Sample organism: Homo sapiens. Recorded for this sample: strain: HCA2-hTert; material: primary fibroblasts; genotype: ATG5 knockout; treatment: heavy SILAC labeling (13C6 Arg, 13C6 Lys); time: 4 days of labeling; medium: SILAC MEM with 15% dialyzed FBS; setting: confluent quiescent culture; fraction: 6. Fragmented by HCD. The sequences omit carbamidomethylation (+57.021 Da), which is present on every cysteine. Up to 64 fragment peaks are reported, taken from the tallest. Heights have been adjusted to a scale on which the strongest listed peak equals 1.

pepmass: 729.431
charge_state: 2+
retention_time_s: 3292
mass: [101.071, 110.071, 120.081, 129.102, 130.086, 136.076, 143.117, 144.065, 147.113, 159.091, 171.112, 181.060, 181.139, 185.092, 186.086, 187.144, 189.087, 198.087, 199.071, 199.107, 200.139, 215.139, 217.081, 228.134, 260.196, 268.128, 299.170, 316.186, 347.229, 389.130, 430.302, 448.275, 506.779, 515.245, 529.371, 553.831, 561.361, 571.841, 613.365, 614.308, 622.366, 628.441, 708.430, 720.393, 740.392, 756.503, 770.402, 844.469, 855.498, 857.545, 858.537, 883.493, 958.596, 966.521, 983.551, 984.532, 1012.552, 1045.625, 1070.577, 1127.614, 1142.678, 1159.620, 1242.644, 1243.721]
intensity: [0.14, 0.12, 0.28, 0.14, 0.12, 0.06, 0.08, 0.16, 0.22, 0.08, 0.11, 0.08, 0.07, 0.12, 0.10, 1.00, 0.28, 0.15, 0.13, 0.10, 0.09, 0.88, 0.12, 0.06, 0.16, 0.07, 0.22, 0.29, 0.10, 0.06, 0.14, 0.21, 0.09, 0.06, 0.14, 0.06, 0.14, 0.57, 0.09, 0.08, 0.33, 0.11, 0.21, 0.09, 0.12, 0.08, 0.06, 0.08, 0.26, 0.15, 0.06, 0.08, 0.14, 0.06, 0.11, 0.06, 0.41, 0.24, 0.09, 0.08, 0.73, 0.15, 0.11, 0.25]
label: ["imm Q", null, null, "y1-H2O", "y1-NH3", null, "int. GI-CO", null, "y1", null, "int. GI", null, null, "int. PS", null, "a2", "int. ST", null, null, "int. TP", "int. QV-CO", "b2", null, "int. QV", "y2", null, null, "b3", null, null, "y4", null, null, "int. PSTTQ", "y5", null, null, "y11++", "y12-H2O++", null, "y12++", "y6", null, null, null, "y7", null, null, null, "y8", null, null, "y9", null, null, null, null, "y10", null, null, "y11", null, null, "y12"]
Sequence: TITPSTTQVVGILK, 99%
Elemental formula: C65H116N16O21
Calculated monoisotopic mass: 1456.8501 Da
Explained intensity: 61%
Cleavages seen: 11 of 13
Protein: F-actin-capping protein subunit alpha-2 (CAPZA2, P47755)
Position in protein: 180-193
Neutral mass: 1456.847 Da